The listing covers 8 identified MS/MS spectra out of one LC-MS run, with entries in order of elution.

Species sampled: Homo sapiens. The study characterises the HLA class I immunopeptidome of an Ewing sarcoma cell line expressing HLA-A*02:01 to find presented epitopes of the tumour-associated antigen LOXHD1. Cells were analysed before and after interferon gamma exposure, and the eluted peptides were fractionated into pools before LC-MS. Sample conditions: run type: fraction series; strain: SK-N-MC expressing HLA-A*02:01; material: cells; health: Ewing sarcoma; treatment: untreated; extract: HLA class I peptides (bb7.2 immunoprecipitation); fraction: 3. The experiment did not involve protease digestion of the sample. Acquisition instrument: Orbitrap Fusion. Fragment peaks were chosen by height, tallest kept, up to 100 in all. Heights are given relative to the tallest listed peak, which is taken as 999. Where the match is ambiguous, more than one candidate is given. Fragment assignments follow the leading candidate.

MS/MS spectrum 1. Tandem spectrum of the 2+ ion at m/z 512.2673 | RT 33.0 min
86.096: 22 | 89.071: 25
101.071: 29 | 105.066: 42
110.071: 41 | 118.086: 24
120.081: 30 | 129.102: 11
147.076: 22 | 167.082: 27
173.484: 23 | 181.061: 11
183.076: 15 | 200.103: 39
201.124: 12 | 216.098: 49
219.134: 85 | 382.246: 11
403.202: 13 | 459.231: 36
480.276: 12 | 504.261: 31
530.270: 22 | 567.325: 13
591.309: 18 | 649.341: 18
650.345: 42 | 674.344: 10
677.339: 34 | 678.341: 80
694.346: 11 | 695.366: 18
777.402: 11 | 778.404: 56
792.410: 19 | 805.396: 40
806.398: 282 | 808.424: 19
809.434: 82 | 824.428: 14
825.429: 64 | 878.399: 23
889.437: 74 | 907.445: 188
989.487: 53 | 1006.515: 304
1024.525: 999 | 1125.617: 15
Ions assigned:
118.09,y1 +V
219.13,y2 +T
808.42,y7
216.10,b2 +SQ
459.23,b4 +SR
530.27,b5 +A
677.34,b6 +F
805.40,b7 +Q
403.20,b7^2
201.12,y2-H2O
649.34,a6
777.40,a7
101.07,imm Q
120.08,imm F
Candidate: SQSRAFQTV (fairly confident)
Elemental formula: C43H70N14O15; Theoretical neutral mass: 1022.5145 Da; Mass error: +5.4 ppm; Stretches of unproven order: S1-Q2, S3-R4

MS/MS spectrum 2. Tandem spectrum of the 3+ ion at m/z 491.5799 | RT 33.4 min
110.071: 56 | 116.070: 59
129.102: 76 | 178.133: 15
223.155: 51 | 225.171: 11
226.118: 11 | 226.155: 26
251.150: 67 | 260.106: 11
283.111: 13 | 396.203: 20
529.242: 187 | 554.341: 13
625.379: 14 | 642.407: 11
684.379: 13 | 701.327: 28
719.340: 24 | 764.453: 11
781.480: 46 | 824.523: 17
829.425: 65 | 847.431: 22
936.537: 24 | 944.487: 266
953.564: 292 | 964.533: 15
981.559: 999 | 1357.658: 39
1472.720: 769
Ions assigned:
116.07,y1 +P
719.34,y6
847.43,y7 +K
944.49,y8 +P
251.15,b2 +HL
529.24,b4 +YD
1357.66,b11
226.16,y2-H2O
701.33,y6-H2O
829.43,y7-H2O
396.20,b3-H2O
223.16,a2
1472.72,precursor
110.07,imm H
Candidate: HLYDPKMQTDKP (fairly confident)
Elemental formula: C65H101N17O20S; Theoretical neutral mass: 1471.7129 Da; Mass error: +3.3 ppm; Stretches of unproven order: H1-L2, Y3-D4, M7-K11

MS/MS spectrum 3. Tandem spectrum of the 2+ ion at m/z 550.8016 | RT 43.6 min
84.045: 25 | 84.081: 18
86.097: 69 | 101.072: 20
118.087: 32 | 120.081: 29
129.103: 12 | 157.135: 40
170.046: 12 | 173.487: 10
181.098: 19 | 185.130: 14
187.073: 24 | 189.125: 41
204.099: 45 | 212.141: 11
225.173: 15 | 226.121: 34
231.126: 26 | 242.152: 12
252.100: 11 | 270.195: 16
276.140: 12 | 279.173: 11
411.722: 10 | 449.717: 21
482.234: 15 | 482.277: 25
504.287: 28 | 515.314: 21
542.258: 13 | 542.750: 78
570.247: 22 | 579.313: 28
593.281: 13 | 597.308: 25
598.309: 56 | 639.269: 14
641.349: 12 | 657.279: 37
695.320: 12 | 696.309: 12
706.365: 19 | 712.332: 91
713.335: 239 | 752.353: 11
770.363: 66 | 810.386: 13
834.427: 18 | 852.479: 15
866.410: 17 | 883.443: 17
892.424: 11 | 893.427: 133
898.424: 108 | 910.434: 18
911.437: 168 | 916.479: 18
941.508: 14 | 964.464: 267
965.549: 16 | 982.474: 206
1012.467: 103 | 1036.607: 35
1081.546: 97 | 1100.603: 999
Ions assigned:
279.17,y2 +FL
504.29,y4 +PQ
641.35,y5 +H
916.48,y7 +M(ox)K
185.13,b2 +AL
411.72,b7^2
852.48,y7-CH4SO
579.31,b5-H2O
157.14,a2
1100.60,precursor
84.05,imm Q-NH3
84.08,imm K-NH3
86.10,imm L/I
101.07,imm Q
120.08,imm F
Candidate: ALM(ox)KHPQFL (fairly confident)
Elemental formula: C51H81N13O12S; Theoretical neutral mass: 1099.5848 Da; Mass error: +3.5 ppm; Stretches of unproven order: A1-L2, M3-K4, P6-Q7, F8-L9
Further peaks fit a co-eluting peptide: RLPDDDPTAV (2+, m/z 549.78): y1 118.09, y2 189.13, b2 270.20, b4 482.28, b5 597.31, b6 712.33, b8 910.43

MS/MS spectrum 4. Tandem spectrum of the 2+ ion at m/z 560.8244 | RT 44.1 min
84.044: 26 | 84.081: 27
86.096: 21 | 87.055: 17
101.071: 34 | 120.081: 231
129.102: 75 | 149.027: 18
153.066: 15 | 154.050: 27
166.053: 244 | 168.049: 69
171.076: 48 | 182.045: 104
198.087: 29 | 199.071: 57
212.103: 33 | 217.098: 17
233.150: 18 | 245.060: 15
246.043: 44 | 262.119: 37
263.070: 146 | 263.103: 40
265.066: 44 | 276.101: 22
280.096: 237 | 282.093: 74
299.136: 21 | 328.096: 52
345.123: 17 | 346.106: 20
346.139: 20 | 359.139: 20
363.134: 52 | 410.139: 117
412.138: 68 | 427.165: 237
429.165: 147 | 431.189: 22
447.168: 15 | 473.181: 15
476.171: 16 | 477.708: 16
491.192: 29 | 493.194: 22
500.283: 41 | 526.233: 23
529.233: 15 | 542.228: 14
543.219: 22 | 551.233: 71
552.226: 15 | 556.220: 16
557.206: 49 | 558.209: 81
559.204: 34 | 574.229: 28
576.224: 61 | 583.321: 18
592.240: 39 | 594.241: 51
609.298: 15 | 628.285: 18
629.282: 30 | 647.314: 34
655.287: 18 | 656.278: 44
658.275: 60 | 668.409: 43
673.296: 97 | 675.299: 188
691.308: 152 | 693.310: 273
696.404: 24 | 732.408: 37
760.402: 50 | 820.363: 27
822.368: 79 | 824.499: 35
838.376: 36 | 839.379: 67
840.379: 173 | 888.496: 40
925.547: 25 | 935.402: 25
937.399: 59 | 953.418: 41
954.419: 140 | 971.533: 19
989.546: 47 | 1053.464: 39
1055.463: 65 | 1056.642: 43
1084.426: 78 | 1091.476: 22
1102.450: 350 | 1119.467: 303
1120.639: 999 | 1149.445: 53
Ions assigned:
233.15,y2 +TI
500.28,b4
647.31,b5 +M(ox)
760.40,b6 +L
888.50,b7 +K
989.55,b8 +T
583.32,b5-CH4SO
696.40,b6-CH4SO
824.50,b7-CH4SO
925.55,b8-CH4SO
971.53,b8-H2O
732.41,a6
1120.64,precursor
84.04,imm E-H2O
84.08,imm K-NH3
86.10,imm L/I
Candidate: RLTEM(ox)LKTI (fairly confident)
Elemental formula: C48H89N13O15S; Theoretical neutral mass: 1119.6322 Da; Mass error: +1.8 ppm; Stretches of unproven order: R1-E4

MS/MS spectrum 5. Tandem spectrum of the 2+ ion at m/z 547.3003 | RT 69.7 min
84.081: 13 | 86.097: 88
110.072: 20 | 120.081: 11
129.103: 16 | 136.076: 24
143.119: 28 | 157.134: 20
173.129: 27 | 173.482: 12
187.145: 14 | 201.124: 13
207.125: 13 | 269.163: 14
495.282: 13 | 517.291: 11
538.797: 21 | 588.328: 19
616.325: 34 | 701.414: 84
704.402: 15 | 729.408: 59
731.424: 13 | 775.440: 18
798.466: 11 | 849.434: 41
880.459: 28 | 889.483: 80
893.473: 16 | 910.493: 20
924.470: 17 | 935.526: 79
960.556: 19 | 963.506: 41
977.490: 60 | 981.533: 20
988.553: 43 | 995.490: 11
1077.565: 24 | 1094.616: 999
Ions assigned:
893.47,y8
201.12,b2 +SL
704.40,b6
775.44,b7 +A
889.48,b8 +N
988.55,b9 +V
173.13,a2
960.56,a9
84.08,imm K-NH3
86.10,imm L/I
120.08,imm F
Candidate: SLDKFLANVS (fairly confident)
Elemental formula: C49H80N12O16; Theoretical neutral mass: 1092.5815 Da; Mass error: +4.1 ppm; Stretches of unproven order: S1-L2, D3-L6

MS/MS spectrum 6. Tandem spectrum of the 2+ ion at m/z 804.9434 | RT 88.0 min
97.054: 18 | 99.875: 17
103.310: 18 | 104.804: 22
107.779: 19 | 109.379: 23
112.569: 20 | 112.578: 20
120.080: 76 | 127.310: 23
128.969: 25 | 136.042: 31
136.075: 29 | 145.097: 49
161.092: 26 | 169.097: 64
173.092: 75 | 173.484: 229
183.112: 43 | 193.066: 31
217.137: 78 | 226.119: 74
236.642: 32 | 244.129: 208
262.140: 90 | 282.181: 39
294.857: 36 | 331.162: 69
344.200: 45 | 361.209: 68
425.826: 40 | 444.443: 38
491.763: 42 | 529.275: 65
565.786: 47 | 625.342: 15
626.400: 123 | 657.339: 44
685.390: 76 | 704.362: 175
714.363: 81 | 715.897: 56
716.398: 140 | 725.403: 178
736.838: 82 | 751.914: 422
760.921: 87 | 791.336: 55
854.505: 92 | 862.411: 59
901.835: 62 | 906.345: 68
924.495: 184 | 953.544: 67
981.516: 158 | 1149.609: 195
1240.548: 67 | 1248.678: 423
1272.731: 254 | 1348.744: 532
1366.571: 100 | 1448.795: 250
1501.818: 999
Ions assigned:
161.09,y2 +AA
262.14,y3 +T
361.21,y4 +V
685.39,y8
344.20,b3 +MLV
529.28,b5 +GQ
657.34,b7 +GA
714.36,b8 +G
924.50,b10 +PL
981.52,b11 +G
1149.61,b13 +PA
1248.68,b14 +V
1448.80,b16 +VT
244.13,y3-H2O
1501.82,b17-H2O
217.14,a2
145.10,TA-CO internal
169.10,PA internal
173.09,TA internal
226.12,AGP internal
Candidate: MLVGQGAGPLGPAVVTAA (confident)
Elemental formula: C71H121N19O21S; Theoretical neutral mass: 1607.8705 Da; Mass error: +1.1 ppm; Stretches of unproven order: M1-V3, G4-Q5, G6-A7, P9-L10, P12-A13

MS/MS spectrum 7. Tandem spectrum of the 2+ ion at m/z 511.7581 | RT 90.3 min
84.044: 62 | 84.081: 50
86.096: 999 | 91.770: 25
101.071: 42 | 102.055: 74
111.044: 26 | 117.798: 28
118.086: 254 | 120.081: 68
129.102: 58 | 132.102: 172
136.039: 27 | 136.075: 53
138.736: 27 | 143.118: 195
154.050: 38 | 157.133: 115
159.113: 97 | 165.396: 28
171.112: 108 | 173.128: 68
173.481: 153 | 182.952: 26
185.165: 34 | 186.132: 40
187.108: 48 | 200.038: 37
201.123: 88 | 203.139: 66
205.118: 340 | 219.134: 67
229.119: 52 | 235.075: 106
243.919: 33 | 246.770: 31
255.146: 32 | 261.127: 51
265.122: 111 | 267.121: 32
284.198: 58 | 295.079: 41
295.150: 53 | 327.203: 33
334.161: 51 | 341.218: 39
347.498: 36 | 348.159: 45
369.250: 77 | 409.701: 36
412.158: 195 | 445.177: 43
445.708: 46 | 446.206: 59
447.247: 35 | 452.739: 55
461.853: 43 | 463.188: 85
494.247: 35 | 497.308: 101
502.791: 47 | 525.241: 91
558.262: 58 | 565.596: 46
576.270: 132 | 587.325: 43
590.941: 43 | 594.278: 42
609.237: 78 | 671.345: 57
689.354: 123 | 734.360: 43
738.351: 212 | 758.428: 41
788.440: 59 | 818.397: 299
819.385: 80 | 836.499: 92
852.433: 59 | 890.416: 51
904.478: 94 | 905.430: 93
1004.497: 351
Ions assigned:
118.09,y1 +V
205.12,y2 +S
334.16,y3 +E
447.25,y4 +L
788.44,y7 +IDL
235.08,b2 +SM(ox)
348.16,b3 +I
463.19,b4 +D
576.27,b5 +L
689.35,b6 +L
818.40,b7 +E
905.43,b8 +S
187.11,y2-H2O
445.18,b4-H2O
558.26,b5-H2O
671.35,b6-H2O
84.04,imm E-H2O
86.10,imm L/I
102.06,imm E
Candidate: SM(ox)IDLLESV (confident)
Elemental formula: C43H75N9O17S; Theoretical neutral mass: 1021.5002 Da; Mass error: +1.4 ppm; Stretches of unproven order: S1-M2

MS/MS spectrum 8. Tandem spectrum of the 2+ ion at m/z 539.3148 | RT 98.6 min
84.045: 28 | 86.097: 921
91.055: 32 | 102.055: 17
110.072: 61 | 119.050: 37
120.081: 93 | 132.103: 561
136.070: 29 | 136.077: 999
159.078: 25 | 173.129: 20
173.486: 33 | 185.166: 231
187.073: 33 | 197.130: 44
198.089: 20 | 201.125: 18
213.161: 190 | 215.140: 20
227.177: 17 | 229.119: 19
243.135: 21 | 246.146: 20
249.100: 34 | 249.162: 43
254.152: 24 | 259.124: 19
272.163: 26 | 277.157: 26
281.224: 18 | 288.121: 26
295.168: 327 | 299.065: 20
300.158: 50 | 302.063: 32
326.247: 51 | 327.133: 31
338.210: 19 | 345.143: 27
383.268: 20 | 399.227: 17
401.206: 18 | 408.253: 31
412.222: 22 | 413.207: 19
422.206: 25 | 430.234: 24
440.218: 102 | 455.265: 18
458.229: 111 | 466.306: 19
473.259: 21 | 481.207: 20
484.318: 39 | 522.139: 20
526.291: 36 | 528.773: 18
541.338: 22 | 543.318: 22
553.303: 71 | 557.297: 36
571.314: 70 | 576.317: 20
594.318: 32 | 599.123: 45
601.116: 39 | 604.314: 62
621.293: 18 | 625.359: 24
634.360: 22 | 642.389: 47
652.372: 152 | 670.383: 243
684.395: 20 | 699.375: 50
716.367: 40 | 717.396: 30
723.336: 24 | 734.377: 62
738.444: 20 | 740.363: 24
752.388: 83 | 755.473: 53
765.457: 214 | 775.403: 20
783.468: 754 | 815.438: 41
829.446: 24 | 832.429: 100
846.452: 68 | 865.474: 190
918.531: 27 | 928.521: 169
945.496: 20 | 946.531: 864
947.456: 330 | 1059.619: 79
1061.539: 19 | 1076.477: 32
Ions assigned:
132.10,y1 +L
295.17,y2 +Y
408.25,y3 +L
594.32,y5 +GE
752.39,y7 +GT
865.47,y8 +L
213.16,b2 +VI
326.25,b3 +L
383.27,b4 +G
484.32,b5 +T
541.34,b6 +G
670.38,b7 +E
783.47,b8 +L
946.53,b9 +Y
277.16,y2-H2O
734.38,y7-H2O
466.31,b5-H2O
652.37,b7-H2O
765.46,b8-H2O
928.52,b9-H2O
185.17,a2
642.39,a7
755.47,a8
159.08,GT internal
187.07,GE internal
215.14,EL-CO internal
227.18,IL internal
243.14,EL internal
254.15,LGT-H2O internal
272.16,LGT internal
288.12,TGE internal
300.16,GEL internal
345.14,GTGE internal
401.21,TGEL internal
84.05,imm E-H2O
86.10,imm L/I
102.06,imm E
136.08,imm Y
Candidate: VILGTGELYL (confident)
Elemental formula: C51H84N10O15; Theoretical neutral mass: 1076.6118 Da; Mass error: +3.0 ppm; Stretches of unproven order: V1-I2